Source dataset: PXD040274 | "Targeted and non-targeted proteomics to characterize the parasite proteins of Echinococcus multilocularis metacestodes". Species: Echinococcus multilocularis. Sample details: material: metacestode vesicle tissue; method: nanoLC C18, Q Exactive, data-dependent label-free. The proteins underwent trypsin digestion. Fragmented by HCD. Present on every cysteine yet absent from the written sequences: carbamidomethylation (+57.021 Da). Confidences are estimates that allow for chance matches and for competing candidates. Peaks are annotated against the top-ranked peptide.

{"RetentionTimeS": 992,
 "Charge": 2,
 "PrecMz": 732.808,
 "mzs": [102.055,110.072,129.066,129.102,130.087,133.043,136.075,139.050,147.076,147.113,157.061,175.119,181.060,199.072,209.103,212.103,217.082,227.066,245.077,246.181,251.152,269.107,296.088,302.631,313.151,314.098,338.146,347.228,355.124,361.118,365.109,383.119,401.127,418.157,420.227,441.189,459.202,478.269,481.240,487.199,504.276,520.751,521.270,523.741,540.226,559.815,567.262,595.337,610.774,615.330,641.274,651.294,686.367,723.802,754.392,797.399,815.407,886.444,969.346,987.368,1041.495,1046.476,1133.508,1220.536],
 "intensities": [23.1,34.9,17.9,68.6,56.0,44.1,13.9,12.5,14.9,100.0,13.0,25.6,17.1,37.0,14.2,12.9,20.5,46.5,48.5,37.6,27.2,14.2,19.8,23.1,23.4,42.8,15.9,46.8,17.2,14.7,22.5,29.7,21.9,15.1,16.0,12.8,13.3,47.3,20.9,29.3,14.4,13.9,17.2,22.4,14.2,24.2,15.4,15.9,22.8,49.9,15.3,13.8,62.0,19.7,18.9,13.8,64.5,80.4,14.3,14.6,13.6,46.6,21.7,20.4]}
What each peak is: 147.113 is y(1), 886.444 is y(8), 129.102 is y(1)-H2O, 815.407 is y(7), 686.367 is y(6), 130.087 is y(1)-NH3, 615.330 is y(5), 245.077 is b(2), 478.269 is y(4), 347.228 is y(3), 1046.476 is y(9), 227.066 is b(2)-H2O, 133.043 is C(cam) immonium, 314.098 is b(3)-H2O, 246.181 is y(2), 110.072 is H immonium, 102.055 is a(1), 610.774 is y(11)^2, 523.741 is y(9)^2, 401.127 is b(4)-H2O, 1133.508 is y(10), 217.082 is a(2), 1220.536 is y(11), 723.802 is p-H2O^2, 338.146 is int. EAH, 567.262 is y(10)^2, 361.118 is int. CAE, 269.107 is int. HM, 209.103 is int. AH, 797.399 is y(7)-H2O, 441.189 is int. AHMT
Candidates, best first: {"EDSSCAEAHMTVK": "99%"}
PTMs: only the fixed ones; Molecular formula: C57H93N17O24S2; Backbone bonds with an ion: 11 of 12; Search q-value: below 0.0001; Taxon: Echinococcus multilocularis; Residues the ladder does not order: E1-D2